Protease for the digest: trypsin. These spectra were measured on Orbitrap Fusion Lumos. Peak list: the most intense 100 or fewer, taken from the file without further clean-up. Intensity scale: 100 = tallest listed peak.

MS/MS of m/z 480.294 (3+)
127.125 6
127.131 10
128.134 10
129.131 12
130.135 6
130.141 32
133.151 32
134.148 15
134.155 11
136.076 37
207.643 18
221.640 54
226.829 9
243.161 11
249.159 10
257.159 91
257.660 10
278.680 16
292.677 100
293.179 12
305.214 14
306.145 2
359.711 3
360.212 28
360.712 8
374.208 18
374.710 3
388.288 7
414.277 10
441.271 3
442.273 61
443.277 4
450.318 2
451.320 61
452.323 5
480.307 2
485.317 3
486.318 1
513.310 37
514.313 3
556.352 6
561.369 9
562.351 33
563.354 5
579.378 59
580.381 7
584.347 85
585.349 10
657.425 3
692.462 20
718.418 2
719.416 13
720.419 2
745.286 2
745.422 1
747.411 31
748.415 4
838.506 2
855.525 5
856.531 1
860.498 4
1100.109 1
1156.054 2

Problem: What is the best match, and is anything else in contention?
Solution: (tmtpro)-HAAYIQK(tmtpro) (prob. 99%)

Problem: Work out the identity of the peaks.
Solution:
451.320 → y1
579.378 → y2
692.462 → y3
855.525 → y4
442.273 → b1
221.640 → b1++
513.310 → b2
257.159 → b2++
584.347 → b3
292.677 → b3++
747.411 → b4
374.208 → b4++
860.498 → b5
561.369 → y2-H2O
562.351 → y2-NH3
838.506 → y4-NH3
414.277 → a1
485.317 → a2
556.352 → a3
719.416 → a4
306.145 → int AAY
136.076 → imm. Y
305.214 → tag ion
127.125 → reporter
127.131 → reporter
128.134 → reporter
129.131 → reporter
130.135 → reporter
130.141 → reporter
133.151 → reporter
134.148 → reporter
134.155 → reporter
257.660 → b2++ M+1
293.179 → b3++ M+1
374.710 → b4++ M+1
443.277 → b1 M+1
452.323 → y1 M+1
486.318 → a2 M+1
514.313 → b2 M+1
563.354 → y2-NH3 M+1
580.381 → y2 M+1
585.349 → b3 M+1
720.419 → a4 M+1
748.415 → b4 M+1
856.531 → y4 M+1

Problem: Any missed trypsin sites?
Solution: Zero missed sites.

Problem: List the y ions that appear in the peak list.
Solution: y1, y2, y3 and y4.

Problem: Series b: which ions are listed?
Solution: b1, b2, b3, b4 and b5.